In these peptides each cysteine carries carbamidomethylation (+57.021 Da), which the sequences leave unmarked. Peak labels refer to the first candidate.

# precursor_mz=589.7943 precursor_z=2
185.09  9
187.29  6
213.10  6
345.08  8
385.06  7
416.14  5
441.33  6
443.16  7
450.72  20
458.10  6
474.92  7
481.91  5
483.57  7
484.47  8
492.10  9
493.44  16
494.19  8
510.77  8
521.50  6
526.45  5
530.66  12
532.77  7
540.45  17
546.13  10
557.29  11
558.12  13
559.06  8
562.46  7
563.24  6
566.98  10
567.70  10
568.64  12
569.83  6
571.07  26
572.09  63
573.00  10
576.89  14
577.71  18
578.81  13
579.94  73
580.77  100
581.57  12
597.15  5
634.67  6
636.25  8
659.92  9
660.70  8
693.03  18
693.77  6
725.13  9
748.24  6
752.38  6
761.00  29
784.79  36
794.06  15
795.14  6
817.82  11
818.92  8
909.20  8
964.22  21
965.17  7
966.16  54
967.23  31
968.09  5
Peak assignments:
ion	m/z
y3	345.08
y4	492.10
y6	636.25
y7	693.03
y8	794.06
y9	909.20
y10	966.16
y10++	483.57
b2	213.10
b4	385.06
a2	185.09
a5	458.10
precursor-H2O++	580.77
y8 isotope	795.14
y10 isotope	967.23
Sequence: VIGDTGGSM(+15.99)LGR (99%)
Formula: C47H83N15O18S; Theoretical neutral mass: 1177.5761 Da; Intensity explained: 31%; Cleavages seen: 7 of 11; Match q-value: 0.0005; Measured neutral mass: 1177.574 Da; Residues whose order the peaks leave open: V1-I2, G7-S8, L10-R12

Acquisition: The sample derives from Ceratopteris richardii. The sample: run type: fraction series; material: frond extract; extract: native extract, size exclusion chromatography. The digesting enzyme was trypsin. Data acquired on Orbitrap Fusion. Fragment m/z values are accurate only to about 0.5.